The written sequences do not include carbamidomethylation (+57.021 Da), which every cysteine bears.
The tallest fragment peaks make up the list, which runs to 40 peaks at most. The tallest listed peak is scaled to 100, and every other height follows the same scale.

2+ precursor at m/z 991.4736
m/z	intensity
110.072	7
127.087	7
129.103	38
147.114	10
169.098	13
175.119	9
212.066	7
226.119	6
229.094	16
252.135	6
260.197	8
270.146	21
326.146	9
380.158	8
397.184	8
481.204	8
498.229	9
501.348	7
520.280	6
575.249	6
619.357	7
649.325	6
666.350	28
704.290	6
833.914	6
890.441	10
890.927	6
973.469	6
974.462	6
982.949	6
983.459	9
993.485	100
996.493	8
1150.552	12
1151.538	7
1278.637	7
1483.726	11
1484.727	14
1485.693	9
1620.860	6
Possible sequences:
  AMKDEEKMEIQEMQ(+0.98)LK | about even
  AMKDEEKMELQEMQ(+0.98)LK | about even
Leucine and isoleucine cannot be told apart here.
Measured neutral mass: 1980.933 Da
Annotated peaks (top candidate): 129.103 -> y1-H2O | 147.114 -> y1 | 260.197 -> y2 | 520.280 -> y4 | 575.249 -> b5 | 649.325 -> y5 | 704.290 -> b6 | 890.441 -> y14(2+) | 982.949 -> p-NH3(2+) | 983.459 -> p-NH3(2+) M+1 | 1150.552 -> y9 | 1278.637 -> y10

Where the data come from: The sample comes from Homo sapiens. Experimental condition: material: cell line; strain: IOSE397. Proteins were cut into peptides with trypsin. Fragmentation type: HCD.